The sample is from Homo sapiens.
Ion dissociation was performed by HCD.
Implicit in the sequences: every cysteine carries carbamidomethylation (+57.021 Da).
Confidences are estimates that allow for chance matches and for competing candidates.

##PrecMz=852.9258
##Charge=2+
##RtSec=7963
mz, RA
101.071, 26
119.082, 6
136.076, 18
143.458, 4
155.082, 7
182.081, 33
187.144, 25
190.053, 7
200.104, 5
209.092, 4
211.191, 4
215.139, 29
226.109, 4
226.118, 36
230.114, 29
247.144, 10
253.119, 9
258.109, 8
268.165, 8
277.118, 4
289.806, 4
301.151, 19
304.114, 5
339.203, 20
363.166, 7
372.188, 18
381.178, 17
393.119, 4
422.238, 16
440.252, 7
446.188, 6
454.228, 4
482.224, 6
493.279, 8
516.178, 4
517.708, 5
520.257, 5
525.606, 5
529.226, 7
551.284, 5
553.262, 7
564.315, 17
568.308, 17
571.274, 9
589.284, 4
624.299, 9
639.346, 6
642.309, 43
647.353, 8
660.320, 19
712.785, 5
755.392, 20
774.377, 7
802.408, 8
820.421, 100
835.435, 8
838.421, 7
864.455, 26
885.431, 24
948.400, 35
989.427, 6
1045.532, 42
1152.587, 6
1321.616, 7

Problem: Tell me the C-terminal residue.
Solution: The residue is tyrosine (Y).

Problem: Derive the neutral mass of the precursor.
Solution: 1703.837 Da, obtained as 2 × (m/z − 1.00728).

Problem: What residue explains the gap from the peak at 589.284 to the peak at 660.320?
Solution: That is a gap of 71.036, so it matches alanine (A) (residue mass 71.037).

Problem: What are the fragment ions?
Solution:
182.081 → y1
253.119 → y2
381.178 → y3
482.224 → y4
553.262 → y5
820.421 → y8
1045.532 → y10
215.139 → b2
589.284 → b6
660.320 → b7
885.431 → b9
1152.587 → b12
363.166 → y3-H2O
802.408 → y8-H2O
571.274 → b6-H2O
642.309 → b7-H2O
187.144 → a2
155.082 → int(PG)
200.104 → int(QA)
226.118 → int(PQ)
230.114 → int(TQ)
258.109 → int(DAA)
268.165 → int(PGL)
301.151 → int(ATQ)
304.114 → int(STD)
339.203 → int(PGLA)
372.188 → int(ATQA)
440.252 → int(PGLAT)
493.279 → int(PQPGL)
564.315 → int(PQPGLA)
568.308 → int(PGLATQ)
101.071 → Q immonium
136.076 → Y immonium

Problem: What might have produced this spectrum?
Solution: {"TLSTDAAPQPGLATQAY": "99%"}

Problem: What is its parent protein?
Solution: CXADR-like membrane protein (CLMP, Q9H6B4), residues 317 to 333.

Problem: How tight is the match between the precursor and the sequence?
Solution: The expected m/z is 852.9256, making the error +0.2 ppm.

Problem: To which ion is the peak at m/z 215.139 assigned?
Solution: The ion at m/z 215.139 is b2, corresponding to the first 2 residues (TL), charge 1+.

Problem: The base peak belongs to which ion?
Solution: The m/z 820.421 peak is y8, meaning the last 8 residues (PGLATQAY), charge 1+.